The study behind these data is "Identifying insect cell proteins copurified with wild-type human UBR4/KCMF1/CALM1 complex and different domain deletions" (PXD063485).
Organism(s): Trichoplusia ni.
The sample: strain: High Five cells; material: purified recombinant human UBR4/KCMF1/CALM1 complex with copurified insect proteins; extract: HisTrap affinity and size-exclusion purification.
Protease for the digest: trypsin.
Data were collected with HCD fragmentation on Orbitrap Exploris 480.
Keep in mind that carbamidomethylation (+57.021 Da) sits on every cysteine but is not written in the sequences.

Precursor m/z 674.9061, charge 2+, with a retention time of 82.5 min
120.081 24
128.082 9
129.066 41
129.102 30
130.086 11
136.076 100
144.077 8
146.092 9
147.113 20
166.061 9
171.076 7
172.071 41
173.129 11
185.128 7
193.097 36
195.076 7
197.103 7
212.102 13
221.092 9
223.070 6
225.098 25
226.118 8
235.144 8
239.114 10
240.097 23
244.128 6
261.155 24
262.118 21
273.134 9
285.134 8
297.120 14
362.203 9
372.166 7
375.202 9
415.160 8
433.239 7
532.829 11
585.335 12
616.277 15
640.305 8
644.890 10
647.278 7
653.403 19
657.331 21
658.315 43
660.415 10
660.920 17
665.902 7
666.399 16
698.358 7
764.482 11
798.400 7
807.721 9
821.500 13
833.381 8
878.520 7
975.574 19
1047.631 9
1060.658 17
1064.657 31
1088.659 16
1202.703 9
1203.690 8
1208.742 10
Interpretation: (carb)-QIPRLLGPGLNK
Assignment confidence: 45%
Other candidates: (carb)-QIPRILGPGLNK (prob. 45%)
Peak identities, assuming the first:
- y1, 147.11
- y2, 261.16
- y6, 585.34
- y10, 1064.66
- y10^2, 532.83
- b1, 172.07
- b6, 764.48
- b7, 821.50
- b9, 975.57
- b10, 1088.66
- b11, 1202.70
- y1-H2O, 129.10
- y1-NH3, 130.09
- y2-NH3, 244.13
- y10-NH3, 1047.63
- a1, 144.08
- a10, 1060.66
- p-H2O^2, 665.90
- p-NH3^2, 666.40
- internal-GPG, 212.10